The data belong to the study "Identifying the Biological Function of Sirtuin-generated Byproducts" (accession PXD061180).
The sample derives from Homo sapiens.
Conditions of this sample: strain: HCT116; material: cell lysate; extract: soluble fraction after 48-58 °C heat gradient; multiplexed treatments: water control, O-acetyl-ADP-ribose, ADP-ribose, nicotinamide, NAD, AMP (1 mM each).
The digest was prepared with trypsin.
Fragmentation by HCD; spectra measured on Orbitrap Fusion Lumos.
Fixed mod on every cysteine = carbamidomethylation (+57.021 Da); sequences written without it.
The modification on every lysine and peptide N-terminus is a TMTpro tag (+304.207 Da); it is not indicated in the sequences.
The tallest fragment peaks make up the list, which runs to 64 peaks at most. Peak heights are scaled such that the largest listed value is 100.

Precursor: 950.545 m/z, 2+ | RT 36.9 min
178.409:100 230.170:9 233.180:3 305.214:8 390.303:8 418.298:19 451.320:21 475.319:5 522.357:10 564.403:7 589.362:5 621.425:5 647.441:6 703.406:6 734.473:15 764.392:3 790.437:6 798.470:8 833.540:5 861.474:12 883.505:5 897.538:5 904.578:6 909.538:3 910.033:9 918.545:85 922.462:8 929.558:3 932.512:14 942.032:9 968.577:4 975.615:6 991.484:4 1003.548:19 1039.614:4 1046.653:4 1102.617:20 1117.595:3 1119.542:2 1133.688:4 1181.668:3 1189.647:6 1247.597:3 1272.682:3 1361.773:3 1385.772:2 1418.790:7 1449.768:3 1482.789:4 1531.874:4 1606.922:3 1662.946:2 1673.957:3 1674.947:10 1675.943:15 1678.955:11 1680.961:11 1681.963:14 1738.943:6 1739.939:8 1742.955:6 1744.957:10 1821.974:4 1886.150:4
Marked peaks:
y1 +K	451.320
y2 +L	564.403
y4 +SM[Oxidation]	798.470
y5 +V	897.538
y6 +A	968.577
y7 +A	1039.614
y12	1482.789
b1 +I	418.298
b2 +G	475.319
b3 +N	589.362
b4 +N	703.406
b5 +S	790.437
b6 +A	861.474
b7 +A	932.512
b8 +A	1003.548
b9 +V	1102.617
b10 +S	1189.647
b12 +M[Oxidation]L	1449.768
y3-CH4SO	647.441
y4-CH4SO	734.473
y5-CH4SO	833.540
y6-CH4SO	904.578
y7-CH4SO	975.615
y8-CH4SO	1046.653
y9-CH4SO	1133.688
y11-CH4SO	1361.773
y12-CH4SO	1418.790
b11-CH4SO	1272.682
b12-CH4SO	1385.772
a1	390.303
prec-CH4SO++	918.545
prec-NH3++	942.032
intact tag	305.214
Plausible peptides:
* IGNNSAAAVSM[Oxidation]LK (0.99)
Mods: oxidation on M11; Calculated mass: 1899.0745 Da; Matched intensity: 55%; Bonds covered: 12 of 12; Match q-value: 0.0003; Protein match: Proteasome subunit alpha type-4 (PSMA4, P25789); Protein positions: 164-176; Precursor neutral mass: 1899.075 Da; Specificity: one end was not made by the enzyme; Residues whose order the peaks leave open: none